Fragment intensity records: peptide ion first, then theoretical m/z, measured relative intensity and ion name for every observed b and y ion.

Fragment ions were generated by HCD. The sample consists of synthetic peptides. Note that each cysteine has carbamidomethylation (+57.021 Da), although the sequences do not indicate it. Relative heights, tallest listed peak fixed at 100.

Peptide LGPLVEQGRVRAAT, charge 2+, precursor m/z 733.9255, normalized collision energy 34
268.166	100	b3
381.250	38	b4
429.749	62	y8^2
480.318	25	b5
517.309	12	y5
603.359	50	b11^2
609.361	12	b6
638.878	25	b12^2
648.873	62	y12^2
674.396	38	b13^2
677.383	62	y13^2
858.490	12	y8
950.542	12	b9
987.533	12	y9

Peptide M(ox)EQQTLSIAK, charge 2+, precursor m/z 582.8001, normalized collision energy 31
147.113	41	y1
218.150	100	y2
277.085	36	b2
331.234	35	y3
405.144	37	b3
418.266	88	y4
531.350	30	y5
632.398	76	y6
760.456	51	y7
888.515	44	y8
1017.557	38	y9

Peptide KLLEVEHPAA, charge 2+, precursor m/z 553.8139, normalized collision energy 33
161.092	5	y2
242.186	12	b2
258.145	100	y3
355.270	10	b3
395.204	18	y4
425.245	27	b7^2
473.771	7	b8^2
484.313	3	b4
509.290	15	b9^2
524.246	10	y5
583.381	7	b5
623.315	12	y6
712.424	18	b6
752.357	25	y7
849.483	67	b7
865.441	57	y8
978.525	30	y9

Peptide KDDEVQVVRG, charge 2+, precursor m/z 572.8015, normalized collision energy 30
232.140	11	y2
244.129	15	b2
331.209	11	y3
359.156	19	b3
430.277	19	y4
488.199	7	b4
508.754	4	y9^2
535.285	15	b9^2
558.336	52	y5
587.267	11	b5
657.404	33	y6
786.447	33	y7
814.394	7	b7
901.474	56	y8
913.463	7	b8
1016.501	100	y9

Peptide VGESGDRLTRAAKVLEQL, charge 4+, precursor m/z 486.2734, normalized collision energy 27
132.102	4	y1
157.097	4	b2
260.160	2	y2
552.985	6	y15^3
595.999	13	y16^3
604.331	3	b17^3
615.006	100	y17^3
671.365	1	b13^2

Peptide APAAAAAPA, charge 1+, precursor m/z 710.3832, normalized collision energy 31
169.097	10	b2
187.108	15	y2
240.134	33	b3
258.145	3	y3
311.171	46	b4
382.208	56	b5
453.246	100	b6
524.283	45	b7